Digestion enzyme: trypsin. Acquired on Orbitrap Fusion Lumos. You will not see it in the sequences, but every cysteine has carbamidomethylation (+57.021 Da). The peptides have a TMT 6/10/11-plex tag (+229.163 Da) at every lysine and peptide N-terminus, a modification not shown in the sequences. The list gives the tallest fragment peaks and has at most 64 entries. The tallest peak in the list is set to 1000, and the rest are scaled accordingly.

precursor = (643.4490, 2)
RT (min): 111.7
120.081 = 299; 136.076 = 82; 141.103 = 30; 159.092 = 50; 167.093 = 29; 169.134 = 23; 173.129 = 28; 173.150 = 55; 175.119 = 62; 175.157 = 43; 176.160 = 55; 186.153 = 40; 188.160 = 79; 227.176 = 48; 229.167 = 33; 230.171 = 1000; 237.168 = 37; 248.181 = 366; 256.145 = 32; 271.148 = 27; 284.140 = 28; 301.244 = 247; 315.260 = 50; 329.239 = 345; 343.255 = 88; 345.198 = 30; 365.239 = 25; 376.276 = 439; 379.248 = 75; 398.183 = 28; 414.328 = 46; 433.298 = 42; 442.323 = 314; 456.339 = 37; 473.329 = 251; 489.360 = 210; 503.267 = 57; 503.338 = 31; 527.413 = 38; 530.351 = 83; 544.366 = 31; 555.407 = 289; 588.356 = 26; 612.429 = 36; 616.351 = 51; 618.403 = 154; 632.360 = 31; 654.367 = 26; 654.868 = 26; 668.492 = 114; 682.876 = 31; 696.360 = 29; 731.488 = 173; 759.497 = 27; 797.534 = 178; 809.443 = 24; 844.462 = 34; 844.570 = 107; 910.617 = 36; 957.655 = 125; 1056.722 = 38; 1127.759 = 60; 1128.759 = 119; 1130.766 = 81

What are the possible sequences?
VLLLELK (99%)

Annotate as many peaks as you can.
internal-LL = 227.176; tag ion = 230.171; a1 = 301.244; b1 = 329.239; y1 = 376.276; a2 = 414.328; b2 = 442.323; y2 = 489.360; a3 = 527.413; b3 = 555.407; y3 = 618.403; b4 = 668.492; y4 = 731.488; b5 = 797.534; y5 = 844.570; b6 = 910.617; y6 = 957.655

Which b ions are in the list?
b1, b2, b3, b4, b5 and b6.

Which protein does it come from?
Protein phosphatase 1 regulatory inhibitor subunit 16B (Ppp1r16b, Q8VHQ3), residues 309 to 315; the same sequence is also encoded elsewhere (other genes: 1).

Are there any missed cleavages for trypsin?
No, none.

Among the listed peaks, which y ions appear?
y1, y2, y3, y4, y5 and y6.